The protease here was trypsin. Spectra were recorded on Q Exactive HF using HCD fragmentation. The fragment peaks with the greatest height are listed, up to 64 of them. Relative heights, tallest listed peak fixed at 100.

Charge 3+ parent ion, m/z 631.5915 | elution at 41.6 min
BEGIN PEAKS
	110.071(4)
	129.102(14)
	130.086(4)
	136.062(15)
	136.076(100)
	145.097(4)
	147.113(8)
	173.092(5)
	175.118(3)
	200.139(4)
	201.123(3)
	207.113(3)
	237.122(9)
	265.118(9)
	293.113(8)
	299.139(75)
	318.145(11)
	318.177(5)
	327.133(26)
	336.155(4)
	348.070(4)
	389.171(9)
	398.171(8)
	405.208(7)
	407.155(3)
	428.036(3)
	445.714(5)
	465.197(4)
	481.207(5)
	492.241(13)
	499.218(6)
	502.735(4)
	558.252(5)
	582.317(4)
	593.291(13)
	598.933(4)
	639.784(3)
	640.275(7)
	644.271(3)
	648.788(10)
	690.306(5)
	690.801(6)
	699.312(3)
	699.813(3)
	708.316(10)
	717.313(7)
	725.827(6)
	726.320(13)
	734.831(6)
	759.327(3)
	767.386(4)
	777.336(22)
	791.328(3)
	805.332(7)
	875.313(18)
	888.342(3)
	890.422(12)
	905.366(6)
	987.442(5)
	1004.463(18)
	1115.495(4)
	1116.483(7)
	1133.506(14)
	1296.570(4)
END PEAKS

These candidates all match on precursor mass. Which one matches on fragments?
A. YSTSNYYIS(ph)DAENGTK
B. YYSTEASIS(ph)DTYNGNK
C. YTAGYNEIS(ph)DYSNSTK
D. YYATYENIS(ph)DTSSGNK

Answer: D (YYATYENIS(ph)DTSSGNK).

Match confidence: very high, 99%
Assigned peaks: imm Y = 136.076; a2 = 299.139; b2 = 327.133; y8-H3PO4 = 777.336; y10-H3PO4 = 1004.463; y8 = 875.313; y11-H3PO4 = 1133.506; y1-H2O = 129.102; y5 = 492.241; y6 = 593.291; y9-H3PO4 = 890.422; internal-YAT-H2O = 318.145; y7 = 708.316; y12-H3PO4++ = 648.788; internal-TY = 265.118; internal-TY-CO = 237.122; y8-H3PO4++ = 389.171; y1 = 147.113; b3 = 398.171; internal-YE = 293.113; y4 = 405.208; b7 = 905.366; y14-H3PO4++ = 734.831; b4 = 499.218; internal-AT = 173.092; y3 = 318.177; y9-H3PO4++ = 445.714; b4-H2O = 481.207; y7-H2O = 690.306; y12-H3PO4 = 1296.570; y10-H3PO4++ = 502.735; internal-ATYE = 465.197; internal-YAT = 336.155; precursor-H3PO4+++ = 598.933; y1-NH3 = 130.086; internal-AT-CO = 145.097; internal-YEN = 407.155; b5-H2O = 644.271; b6 = 791.328; b7-NH3 = 888.342; y13-H3PO4++ isotope = 699.813; y13-H3PO4++ = 699.312